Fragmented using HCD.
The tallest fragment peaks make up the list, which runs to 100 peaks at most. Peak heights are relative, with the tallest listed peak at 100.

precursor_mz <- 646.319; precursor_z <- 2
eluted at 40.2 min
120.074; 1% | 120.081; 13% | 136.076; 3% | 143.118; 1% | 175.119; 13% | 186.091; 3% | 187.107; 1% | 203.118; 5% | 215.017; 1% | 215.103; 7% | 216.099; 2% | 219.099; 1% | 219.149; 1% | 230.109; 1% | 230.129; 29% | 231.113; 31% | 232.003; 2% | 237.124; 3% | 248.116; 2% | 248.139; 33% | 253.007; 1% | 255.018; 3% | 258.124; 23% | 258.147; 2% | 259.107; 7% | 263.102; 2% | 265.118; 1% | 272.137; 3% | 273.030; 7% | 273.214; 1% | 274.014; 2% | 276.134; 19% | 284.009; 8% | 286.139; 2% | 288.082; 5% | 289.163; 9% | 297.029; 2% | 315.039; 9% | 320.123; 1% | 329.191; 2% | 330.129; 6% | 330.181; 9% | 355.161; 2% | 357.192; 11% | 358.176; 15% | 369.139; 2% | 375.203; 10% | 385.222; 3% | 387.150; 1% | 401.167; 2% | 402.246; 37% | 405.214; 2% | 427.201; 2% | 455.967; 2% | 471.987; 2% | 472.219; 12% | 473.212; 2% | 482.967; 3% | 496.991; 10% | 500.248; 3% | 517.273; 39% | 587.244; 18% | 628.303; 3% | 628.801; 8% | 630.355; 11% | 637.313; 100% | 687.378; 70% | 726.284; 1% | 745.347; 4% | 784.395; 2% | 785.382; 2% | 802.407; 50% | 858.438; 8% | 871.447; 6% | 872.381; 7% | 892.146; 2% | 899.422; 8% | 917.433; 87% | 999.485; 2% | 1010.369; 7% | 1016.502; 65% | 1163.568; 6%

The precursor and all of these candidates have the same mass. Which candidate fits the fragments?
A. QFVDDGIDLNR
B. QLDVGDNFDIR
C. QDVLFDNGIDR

The answer is A.

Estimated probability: 0.99
Peak identities:
m/z 637.313: p-H2O^2
m/z 917.433: y(8)
m/z 687.378: y(6)
m/z 1016.502: y(9)
m/z 802.407: y(7)
m/z 517.273: y(4)
m/z 402.246: y(3)
m/z 248.139: a(2)
m/z 258.124: b(2)-H2O
m/z 276.134: b(2)
m/z 587.244: b(5)-H2O
m/z 358.176: b(3)-NH3
m/z 175.119: y(1)
m/z 120.081: F immonium
m/z 472.219: b(4)-H2O
m/z 357.192: b(3)-H2O
m/z 630.355: y(5)
m/z 375.203: b(3)
m/z 289.163: y(2)
m/z 899.422: y(8)-H2O
m/z 215.103: int. VD
m/z 259.107: b(2)-NH3
m/z 872.381: b(8)-H2O
m/z 1163.568: y(10)
m/z 330.129: int. VDD
m/z 288.082: int. DDG
m/z 500.248: y(4)-NH3
m/z 385.222: y(3)-NH3
m/z 272.137: y(2)-NH3
m/z 286.139: int. DGI
m/z 784.395: y(7)-H2O
m/z 785.382: y(7)-NH3
m/z 401.167: int. DDGI
m/z 387.150: int. VDDG
m/z 187.107: int. VD-CO